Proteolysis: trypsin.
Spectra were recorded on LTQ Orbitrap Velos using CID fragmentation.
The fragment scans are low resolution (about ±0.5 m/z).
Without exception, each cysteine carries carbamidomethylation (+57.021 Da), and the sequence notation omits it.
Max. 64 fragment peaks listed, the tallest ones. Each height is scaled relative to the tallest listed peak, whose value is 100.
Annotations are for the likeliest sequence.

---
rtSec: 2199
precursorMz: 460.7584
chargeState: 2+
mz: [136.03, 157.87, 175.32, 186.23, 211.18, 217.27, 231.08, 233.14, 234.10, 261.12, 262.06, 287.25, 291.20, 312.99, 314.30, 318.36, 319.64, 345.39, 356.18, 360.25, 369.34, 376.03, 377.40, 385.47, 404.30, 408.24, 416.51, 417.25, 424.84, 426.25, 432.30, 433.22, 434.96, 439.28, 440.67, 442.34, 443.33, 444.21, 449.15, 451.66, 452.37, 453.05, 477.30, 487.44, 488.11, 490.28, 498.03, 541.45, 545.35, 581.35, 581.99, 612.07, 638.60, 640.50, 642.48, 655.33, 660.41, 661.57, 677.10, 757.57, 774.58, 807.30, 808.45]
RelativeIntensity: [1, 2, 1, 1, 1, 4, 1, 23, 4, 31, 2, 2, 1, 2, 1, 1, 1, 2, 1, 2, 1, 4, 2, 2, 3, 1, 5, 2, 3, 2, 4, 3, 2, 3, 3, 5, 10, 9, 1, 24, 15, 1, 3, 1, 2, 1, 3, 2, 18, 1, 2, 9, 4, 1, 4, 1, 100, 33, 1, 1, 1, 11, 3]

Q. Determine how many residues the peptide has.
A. Length: 8 residues.

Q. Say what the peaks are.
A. 233.14: a2, 261.12: b2, 376.03: b3, 404.30: y7(2+), 451.66: parent-H2O(2+), 477.30: b4, 545.35: y5, 660.41: y6, 661.57: y6 isotope, 807.30: y7, 808.45: y7 isotope

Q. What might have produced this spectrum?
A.
* LFDTPLSK [secure, 99%]